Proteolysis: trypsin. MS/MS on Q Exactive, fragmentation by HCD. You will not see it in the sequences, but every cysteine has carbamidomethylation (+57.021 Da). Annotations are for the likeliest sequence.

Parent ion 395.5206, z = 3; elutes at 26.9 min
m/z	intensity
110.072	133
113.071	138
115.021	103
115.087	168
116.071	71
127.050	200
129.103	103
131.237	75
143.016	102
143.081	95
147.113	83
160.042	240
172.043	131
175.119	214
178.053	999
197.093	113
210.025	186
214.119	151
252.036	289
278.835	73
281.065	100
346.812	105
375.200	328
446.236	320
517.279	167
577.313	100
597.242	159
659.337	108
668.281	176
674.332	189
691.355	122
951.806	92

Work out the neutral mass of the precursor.
Neutral mass = 3 × (m/z − 1.00728) = 1183.540 Da.

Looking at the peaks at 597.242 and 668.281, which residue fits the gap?
Measured gap 71.039 versus residue mass 71.037: a match to alanine (A).

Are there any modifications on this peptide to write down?
No, none to report.

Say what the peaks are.
y1 (175.119) | y3 (375.200) | y4 (446.236) | y5 (517.279) | y7 (659.337) | b6 (597.242) | b7 (668.281) | int. AAA (214.119) | imm H (110.072)

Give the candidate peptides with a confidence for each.
GMEHAAAAAAER
How sure: 99%